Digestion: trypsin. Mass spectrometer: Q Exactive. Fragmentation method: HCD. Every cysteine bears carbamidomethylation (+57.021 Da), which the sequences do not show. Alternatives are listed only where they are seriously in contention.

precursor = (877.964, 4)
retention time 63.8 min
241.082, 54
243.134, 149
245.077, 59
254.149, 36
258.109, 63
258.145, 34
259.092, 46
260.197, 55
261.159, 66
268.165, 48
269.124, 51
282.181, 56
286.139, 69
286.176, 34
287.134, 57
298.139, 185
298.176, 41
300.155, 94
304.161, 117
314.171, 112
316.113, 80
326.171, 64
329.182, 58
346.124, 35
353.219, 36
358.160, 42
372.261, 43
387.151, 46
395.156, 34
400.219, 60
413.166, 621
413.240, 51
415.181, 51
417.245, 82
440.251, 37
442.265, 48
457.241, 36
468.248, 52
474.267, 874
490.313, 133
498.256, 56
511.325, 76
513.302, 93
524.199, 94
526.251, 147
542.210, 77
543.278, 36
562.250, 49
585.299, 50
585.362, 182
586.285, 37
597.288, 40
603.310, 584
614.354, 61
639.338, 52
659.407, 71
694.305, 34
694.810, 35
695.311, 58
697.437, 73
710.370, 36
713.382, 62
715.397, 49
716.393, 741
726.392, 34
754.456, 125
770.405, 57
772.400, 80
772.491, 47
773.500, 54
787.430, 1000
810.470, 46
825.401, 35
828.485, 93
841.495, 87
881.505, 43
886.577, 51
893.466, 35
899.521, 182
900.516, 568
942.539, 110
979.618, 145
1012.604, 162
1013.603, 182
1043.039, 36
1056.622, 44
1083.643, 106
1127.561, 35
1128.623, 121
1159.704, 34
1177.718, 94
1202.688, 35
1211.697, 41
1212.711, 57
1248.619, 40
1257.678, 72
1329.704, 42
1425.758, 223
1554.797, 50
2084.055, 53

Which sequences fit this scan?
AKEALTTLALAQEESLDGIEPAEDLLALEGLER
P(correct): 99%

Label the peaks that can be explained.
304.161 y2 | 417.245 y3 | 474.267 y4 | 603.310 y5 | 716.393 y6 | 787.430 y7 | 900.516 y8 | 1013.603 y9 | 1128.623 y10 | 1257.678 y11 | 1425.758 y13 | 713.382 y13++ | 1554.797 y14 | 329.182 b3 | 400.219 b4 | 513.302 b5 | 614.354 b6 | 715.397 b7 | 828.485 b8 | 899.521 b9 | 1012.604 b10 | 1083.643 b11 | 1211.697 b12 | 2084.055 b20 | 1248.619 b24++ | 287.134 y2-NH3 | 457.241 y4-NH3 | 585.299 y5-H2O | 586.285 y5-NH3 | 770.405 y7-NH3 | 810.470 b8-H2O | 881.505 b9-H2O | 726.392 b14-H2O++ | 241.082 int(EE-H2O) | 243.134 int(IE) | 245.077 int(ED) | 258.109 int(QE) | 258.145 int(KE) | 259.092 int(EE) | 268.165 int(ALT-H2O) | 286.139 int(LDG) | 286.176 int(ALT) | 298.139 int(EPA) | 300.155 int(GIE) | 314.171 int(EAL) | 316.113 int(AED) | 346.124 int(EES) | 358.160 int(EDL) | 387.151 int(QEE) | 413.166 int(PAED) | 413.240 int(DLLA) | 415.181 int(DGIE) | 442.265 int(KEAL) | 526.251 int(PAEDL) | 639.338 int(PAEDLL)

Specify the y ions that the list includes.
y2, y3, y4, y5, y6, y7, y8, y9, y10, y11, y13 and y14.

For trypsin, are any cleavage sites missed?
1, located after K2.